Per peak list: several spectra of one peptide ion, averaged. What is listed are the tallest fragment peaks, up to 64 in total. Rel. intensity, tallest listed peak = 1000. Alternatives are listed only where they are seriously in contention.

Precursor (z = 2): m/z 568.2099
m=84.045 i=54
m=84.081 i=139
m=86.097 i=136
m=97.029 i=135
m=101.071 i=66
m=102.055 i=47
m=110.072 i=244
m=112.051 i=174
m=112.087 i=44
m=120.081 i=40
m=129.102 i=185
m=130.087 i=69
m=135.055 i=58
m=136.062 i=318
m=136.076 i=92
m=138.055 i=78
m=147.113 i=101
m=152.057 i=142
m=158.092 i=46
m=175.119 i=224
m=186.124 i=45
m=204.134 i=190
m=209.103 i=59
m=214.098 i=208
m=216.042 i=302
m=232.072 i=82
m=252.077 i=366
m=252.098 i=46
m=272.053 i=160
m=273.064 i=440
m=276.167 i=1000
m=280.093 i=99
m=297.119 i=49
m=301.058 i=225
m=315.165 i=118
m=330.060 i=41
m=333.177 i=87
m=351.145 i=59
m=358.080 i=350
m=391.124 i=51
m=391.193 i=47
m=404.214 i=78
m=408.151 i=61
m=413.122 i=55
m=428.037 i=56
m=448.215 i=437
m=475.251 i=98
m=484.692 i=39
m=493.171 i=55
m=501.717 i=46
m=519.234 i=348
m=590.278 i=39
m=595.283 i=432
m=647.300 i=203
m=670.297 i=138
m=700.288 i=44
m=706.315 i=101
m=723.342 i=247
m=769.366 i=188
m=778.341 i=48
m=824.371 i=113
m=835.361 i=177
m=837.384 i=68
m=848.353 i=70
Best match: GY(ph)GMGDAAEGK
Estimated probability: 99%
Modifications: phosphorylation on Y2; Calculated monoisotopic mass: 1134.4053 Da; Explained intensity: 32%; Bonds covered: 9 of 10; Source protein: Pyruvate dehydrogenase E1 component (aceE, P0AFG8); Organism: Escherichia coli; Order not shown by the fragments: G1-Y2
Peak labels: E-H2O immonium = 84.05, K-NH3 immonium = 84.08, E immonium = 102.06, y1-H2O = 129.10, y1-NH3 = 130.09, Y immonium = 136.08, y1 = 147.11, y2-H2O = 186.12, y2 = 204.13, Y(ph) immonium = 216.04, a2 = 273.06, b2 = 301.06, y3-H2O = 315.17, y3 = 333.18, b3 = 358.08, y4 = 404.21, y5 = 475.25, y6 = 590.28, y7 = 647.30, y8 = 778.34, y9 = 835.36

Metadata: The sample is from Escherichia coli. The experiment used HCD for fragmentation.